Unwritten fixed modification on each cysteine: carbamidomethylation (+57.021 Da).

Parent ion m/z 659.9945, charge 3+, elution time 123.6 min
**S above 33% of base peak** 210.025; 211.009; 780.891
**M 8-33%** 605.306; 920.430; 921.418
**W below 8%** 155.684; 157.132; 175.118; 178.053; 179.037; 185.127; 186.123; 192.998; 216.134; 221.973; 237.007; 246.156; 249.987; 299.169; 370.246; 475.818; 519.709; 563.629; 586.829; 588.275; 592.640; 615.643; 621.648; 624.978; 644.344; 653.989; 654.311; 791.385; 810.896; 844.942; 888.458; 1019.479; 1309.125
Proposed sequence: DSSKGTDDLERLMNLAGR
Probability correct: 0.90
Chemical formula: C79H136N26O31S | Calculated mass: 1976.9586 Da | Precursor mass error: +1.6 ppm | Matched intensity: 22% | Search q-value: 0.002 | Measured neutral mass: 1976.962 Da
Ion assignments:
y14++: 780.891
y15+++: 563.629
y11++: 644.344
prec-H2O+++: 653.989
y16++: 888.458
y17+++: 621.648
y10++: 586.829
y1: 175.118
prec-NH3+++: 654.311
y16+++: 592.640
y15++: 844.942

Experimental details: Species listed for the study: Leishmania tarentolae and Trypanosoma cruzi cruzi. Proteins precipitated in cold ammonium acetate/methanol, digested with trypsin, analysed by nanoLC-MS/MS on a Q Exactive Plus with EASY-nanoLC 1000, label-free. Proteolysis: trypsin.